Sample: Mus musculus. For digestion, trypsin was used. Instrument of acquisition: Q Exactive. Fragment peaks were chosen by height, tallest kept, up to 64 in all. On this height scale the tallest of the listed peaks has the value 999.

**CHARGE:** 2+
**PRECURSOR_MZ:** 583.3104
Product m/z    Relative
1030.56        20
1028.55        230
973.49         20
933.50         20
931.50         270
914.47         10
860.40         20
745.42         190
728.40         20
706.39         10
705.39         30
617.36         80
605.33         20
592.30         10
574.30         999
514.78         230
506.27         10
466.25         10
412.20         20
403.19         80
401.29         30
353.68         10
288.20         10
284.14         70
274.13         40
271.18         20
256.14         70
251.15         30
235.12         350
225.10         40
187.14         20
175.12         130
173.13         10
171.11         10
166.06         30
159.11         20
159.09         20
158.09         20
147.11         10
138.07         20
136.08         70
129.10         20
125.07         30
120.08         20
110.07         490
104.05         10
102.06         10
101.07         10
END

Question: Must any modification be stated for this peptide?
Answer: No reportable modification.

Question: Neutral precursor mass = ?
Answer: Neutral mass: 1164.606 Da; formula: (m/z − 1.00728) × 2.

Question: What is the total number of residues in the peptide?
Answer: 9 residues in total.

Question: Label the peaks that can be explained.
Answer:
175.12: y1
288.20: y2
401.29: y3
617.36: y5
745.42: y6
931.50: y7
466.25: y7++
1028.55: y8
514.78: y8++
235.12: b2
158.09: y1-NH3
271.18: y2-NH3
728.40: y6-NH3
914.47: y7-NH3
506.27: y8-NH3++
403.19: b3-H2O
860.40: b7-H2O
973.49: b8-H2O
574.30: prec-H2O++
256.14: internal PW-CO
284.14: internal PW
412.20: internal PWQ
101.07: Imm-Q
102.06: Imm-E
110.07: Imm-H
159.09: Imm-W

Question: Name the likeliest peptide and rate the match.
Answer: HPWQSELLR (very high)

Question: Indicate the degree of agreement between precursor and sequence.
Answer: m/z calculated: 583.3093. Resulting error: +1.9 ppm.